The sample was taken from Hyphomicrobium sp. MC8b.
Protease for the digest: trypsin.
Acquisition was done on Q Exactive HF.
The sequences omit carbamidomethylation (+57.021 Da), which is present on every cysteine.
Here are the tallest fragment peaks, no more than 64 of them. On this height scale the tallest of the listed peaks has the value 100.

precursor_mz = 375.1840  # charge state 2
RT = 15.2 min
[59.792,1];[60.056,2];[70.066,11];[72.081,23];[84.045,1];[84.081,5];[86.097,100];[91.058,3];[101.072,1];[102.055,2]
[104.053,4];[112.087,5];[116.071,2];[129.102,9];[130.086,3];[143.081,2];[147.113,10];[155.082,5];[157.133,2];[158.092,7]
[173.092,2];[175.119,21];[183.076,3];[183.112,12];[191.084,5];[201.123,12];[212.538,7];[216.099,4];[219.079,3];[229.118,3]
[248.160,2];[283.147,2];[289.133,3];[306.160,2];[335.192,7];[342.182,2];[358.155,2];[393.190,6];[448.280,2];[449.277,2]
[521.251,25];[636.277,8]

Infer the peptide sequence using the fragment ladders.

The precursor sits at m/z 375.1840 with charge 2+, so the neutral mass is 748.353 Da.

Reading from the C-terminal end, the y series starts at water plus a proton (19.018):
y1 175.119: +156.101 = R
y2 306.160: +131.041 = M
y3 393.190: +87.030 = S
y(n) 521.251: +128.061 = a mass that would fit Q, or A + G
y(n) 636.277: +115.026 = D
MH+ exceeds the last y ion by 113.08, corresponding to L/I

Sequence with mass gaps: LD(128.061 Da)SMR. L = Leu or Ile.

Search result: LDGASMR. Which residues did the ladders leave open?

Gap 128.061 -> GA (128.059)
The peptide's calculated mass is 748.354 Da.

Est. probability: 0.95
What each peak is:
175.119  y1
306.160  y2
393.190  y3
521.251  y5
636.277  y6
229.118  b2
158.092  y1-NH3
289.133  y2-NH3
201.123  a2
191.084  internal SM-CO
216.099  internal GAS
219.079  internal SM
86.097  Imm-L/I
104.053  Imm-M
112.087  Imm-R-NH3